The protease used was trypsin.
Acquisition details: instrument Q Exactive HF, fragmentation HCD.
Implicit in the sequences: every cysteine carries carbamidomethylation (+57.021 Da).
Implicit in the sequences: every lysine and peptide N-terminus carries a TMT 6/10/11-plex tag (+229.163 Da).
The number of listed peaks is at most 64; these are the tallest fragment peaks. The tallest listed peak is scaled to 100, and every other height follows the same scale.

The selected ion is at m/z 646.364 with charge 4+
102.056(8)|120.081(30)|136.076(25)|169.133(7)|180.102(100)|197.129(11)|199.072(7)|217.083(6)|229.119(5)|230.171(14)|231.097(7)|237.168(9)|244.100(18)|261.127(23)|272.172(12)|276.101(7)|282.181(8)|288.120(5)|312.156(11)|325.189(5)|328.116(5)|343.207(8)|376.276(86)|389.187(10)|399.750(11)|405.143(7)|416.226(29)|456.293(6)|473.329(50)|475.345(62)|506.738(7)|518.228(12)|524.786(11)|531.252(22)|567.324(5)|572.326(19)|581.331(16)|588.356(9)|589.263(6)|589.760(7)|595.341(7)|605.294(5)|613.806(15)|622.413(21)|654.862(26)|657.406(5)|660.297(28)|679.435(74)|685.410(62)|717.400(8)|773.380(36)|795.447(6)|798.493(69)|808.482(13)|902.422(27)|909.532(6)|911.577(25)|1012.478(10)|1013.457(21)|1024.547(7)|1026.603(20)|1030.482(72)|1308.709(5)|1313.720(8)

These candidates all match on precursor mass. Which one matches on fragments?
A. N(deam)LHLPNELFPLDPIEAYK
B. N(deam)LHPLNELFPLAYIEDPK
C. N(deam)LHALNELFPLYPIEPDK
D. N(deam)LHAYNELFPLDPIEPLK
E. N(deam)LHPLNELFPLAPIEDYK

Select B (N(deam)LHPLNELFPLAYIEDPK). Matched b and y ions stand at 6 for A, 11 for B, 4 for C, 2 for D and 7 for E.

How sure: 95%
What each peak is: y1 = 376.276 | y2 = 473.329 | y2^2+ = 237.168 | y3 = 588.356 | y4 = 717.400 | b3 = 595.341 | b7^2+ = 524.786 | b8^2+ = 581.331 | b9 = 1308.709 | b9^2+ = 654.862 | b12^2+ = 795.447 | b8-18^2+ = 572.326 | internal PLA = 282.181 | internal PLN = 325.189 | E immonium = 102.056 | F immonium = 120.081 | Y immonium = 136.076 | tag ion = 230.171